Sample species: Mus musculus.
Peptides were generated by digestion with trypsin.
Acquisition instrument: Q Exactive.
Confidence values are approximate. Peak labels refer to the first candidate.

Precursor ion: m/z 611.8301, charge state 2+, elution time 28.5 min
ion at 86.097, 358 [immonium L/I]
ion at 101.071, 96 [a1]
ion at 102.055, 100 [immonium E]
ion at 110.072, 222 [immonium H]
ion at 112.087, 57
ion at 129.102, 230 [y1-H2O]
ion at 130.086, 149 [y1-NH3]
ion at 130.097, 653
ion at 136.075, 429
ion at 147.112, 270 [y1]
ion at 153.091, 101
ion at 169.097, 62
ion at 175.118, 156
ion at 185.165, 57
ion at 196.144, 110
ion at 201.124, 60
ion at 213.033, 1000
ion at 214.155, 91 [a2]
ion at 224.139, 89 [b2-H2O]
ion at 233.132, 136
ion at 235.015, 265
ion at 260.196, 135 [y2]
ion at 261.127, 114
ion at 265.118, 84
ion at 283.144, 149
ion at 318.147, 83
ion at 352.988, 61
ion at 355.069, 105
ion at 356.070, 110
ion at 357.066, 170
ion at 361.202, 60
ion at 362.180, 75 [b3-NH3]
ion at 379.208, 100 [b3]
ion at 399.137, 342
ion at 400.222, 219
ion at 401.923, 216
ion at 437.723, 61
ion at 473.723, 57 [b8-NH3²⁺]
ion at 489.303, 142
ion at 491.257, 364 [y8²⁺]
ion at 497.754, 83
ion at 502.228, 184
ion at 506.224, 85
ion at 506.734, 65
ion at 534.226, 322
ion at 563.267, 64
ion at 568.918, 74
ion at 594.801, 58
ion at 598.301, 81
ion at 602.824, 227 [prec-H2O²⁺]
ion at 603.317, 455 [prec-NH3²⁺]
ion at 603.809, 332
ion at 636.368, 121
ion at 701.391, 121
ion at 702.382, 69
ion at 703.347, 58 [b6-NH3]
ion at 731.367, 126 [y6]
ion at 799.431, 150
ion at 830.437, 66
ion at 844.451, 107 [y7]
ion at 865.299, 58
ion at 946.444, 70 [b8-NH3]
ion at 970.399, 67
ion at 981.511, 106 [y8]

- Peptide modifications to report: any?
  No, none.

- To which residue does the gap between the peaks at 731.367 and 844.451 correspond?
  The peaks are 113.084 apart, matching leucine or isoleucine (L/I) with residue mass 113.084.

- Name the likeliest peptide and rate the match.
  QLHLNNNELK (99%)